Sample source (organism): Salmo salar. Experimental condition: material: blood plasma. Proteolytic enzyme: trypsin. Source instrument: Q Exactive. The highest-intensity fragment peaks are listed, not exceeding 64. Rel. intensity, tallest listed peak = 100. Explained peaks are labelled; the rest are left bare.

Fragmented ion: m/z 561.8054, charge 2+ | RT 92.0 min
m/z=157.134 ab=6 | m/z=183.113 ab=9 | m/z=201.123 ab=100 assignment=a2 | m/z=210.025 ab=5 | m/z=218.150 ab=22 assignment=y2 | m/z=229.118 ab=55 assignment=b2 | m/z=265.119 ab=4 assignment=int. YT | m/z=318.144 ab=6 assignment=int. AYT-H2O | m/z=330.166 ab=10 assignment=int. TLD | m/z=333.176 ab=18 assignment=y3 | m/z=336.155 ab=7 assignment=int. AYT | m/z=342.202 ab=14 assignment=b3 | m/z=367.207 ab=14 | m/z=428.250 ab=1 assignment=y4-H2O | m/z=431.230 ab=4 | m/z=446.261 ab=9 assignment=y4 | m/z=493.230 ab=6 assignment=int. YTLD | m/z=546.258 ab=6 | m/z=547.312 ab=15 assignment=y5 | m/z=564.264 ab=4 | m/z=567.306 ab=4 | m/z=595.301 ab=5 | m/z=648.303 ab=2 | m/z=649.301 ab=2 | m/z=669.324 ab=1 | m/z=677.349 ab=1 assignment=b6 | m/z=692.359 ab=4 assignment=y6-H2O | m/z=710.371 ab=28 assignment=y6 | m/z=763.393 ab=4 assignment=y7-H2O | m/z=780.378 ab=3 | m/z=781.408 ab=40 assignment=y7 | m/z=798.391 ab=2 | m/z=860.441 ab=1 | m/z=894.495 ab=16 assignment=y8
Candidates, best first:
- DLLAYTLDAK: 0.99
Modifications: none
Precursor error: -0.5 ppm
Intensity explained: 84%
Bonds covered: 7 of 9
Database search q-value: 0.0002
From protein: Apolipoprotein B-100 (LOC106571178, A0A1S3M854)
Residues: 2304-2313
Species: Salmo salar
Residues the ladder does not order: D1-L2, A9-K10